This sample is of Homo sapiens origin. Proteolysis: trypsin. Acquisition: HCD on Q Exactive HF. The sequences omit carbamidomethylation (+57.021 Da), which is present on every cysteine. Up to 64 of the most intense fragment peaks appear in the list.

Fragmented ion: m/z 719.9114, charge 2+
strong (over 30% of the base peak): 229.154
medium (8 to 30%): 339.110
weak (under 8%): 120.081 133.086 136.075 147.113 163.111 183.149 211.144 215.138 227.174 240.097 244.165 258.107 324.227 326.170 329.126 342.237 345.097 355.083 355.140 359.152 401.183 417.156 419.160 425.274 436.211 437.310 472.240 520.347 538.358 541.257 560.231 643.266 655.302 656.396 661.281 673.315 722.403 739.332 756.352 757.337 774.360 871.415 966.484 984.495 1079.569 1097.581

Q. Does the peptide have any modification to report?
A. No reportable modification.

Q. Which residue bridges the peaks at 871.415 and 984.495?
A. The spacing of 113.080 matches leucine or isoleucine (L/I), whose residue mass is 113.084.

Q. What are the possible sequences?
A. LTEQSNTPLLLPL (almost certain, 99%)

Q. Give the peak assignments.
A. y2 = 229.154, y2-18 = 211.144, b7 = 774.360, y3-18 = 324.227, y3 = 342.237, b9 = 984.495, b7-18 = 756.352, b9-18 = 966.484, y4-18 = 437.310, b7-17 = 757.337, b10-18 = 1079.569, b10 = 1097.581, int(TEQ) = 359.152, b6 = 673.315, b8 = 871.415, int(TPLL) = 425.274, b2 = 215.138, int(LL) = 227.174, b3-18 = 326.170, int(EQ-18) = 240.097, b6-18 = 655.302, int(EQ) = 258.107, b4 = 472.240, b5-18 = 541.257

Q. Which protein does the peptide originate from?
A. Isoform ZAKbeta of Mitogen-activated protein kinase kinase kinase 20 (MAP3K20, Q9NYL2-2), residues 322 to 334.

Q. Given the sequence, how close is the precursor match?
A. Compared with the calculated m/z (719.9112), the error amounts to +0.2 ppm.

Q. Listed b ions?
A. b2, b4, b6, b7, b8, b9 and b10.

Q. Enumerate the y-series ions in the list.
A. y2 and y3.